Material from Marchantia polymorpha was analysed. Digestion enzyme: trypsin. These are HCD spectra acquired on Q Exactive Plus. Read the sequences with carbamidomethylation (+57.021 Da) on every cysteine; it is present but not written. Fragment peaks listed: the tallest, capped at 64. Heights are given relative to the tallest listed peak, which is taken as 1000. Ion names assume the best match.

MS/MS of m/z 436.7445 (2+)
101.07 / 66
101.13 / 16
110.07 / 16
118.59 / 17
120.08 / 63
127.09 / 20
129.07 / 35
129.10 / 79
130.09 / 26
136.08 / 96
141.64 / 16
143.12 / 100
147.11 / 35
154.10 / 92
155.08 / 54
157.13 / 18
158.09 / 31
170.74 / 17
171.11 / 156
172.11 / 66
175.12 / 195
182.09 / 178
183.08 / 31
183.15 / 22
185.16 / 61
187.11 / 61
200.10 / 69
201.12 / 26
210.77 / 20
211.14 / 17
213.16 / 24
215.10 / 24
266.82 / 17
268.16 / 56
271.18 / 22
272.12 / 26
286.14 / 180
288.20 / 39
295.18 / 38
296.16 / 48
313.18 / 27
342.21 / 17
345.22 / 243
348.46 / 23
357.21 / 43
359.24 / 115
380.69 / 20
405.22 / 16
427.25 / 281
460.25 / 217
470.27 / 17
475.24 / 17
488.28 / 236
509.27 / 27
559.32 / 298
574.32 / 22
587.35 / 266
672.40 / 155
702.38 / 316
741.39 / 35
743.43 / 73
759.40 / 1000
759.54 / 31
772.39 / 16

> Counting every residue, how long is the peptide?
Its length is 8 residues.

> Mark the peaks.
y1+	175.12
y2+	288.20
y3+	359.24
y4+	488.28
y5+	587.35
y6+	702.38
y7+	759.40
b2+	171.11
b3+	286.14
y1-NH3+	158.09
y2-NH3+	271.18
y3-NH3+	342.21
y4-H2O+	470.27
y7-H2O+	741.39
a2+	143.12
internal DV-CO	187.11
internal DV	215.10
internal GDV	272.12

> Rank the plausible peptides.
IGDVEALR
Conf.: 99%

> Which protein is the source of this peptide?
Hydroxyisourate hydrolase (Mp_4g21780, A0AAF6BCE5), residues 68 to 75; it is shared, with other genes numbering 1.